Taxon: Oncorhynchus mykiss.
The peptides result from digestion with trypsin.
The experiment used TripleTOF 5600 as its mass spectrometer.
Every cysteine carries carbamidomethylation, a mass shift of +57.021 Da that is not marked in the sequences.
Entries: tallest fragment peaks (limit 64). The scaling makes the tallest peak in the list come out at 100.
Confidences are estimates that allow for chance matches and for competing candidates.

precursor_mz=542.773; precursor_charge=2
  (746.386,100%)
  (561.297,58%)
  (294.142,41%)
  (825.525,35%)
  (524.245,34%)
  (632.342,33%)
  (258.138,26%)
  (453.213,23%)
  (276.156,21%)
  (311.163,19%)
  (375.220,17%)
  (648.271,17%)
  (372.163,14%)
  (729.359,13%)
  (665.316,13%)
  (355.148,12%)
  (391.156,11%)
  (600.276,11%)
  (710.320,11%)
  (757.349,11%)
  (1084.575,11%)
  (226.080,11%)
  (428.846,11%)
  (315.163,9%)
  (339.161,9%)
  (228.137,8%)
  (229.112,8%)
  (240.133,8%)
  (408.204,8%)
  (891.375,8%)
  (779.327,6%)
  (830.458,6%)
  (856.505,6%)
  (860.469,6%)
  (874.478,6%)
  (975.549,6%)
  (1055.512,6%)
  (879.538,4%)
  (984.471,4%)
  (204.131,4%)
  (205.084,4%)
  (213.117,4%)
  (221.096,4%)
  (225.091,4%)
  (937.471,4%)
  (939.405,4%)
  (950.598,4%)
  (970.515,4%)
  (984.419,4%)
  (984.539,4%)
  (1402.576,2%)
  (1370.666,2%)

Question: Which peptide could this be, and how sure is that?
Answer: (-17.03)-QNINAWVEK
Confidence: near certain
Runners-up: n/a

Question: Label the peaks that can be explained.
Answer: 226.080 is b2+ | 276.156 is y2+ | 339.161 is b3+ | 372.163 is int(NAW) | 375.220 is y3+ | 453.213 is b4+ | 524.245 is b5+ | 561.297 is y4+ | 632.342 is y5+ | 710.320 is b6+ | 729.359 is y6-NH3+ | 746.386 is y6+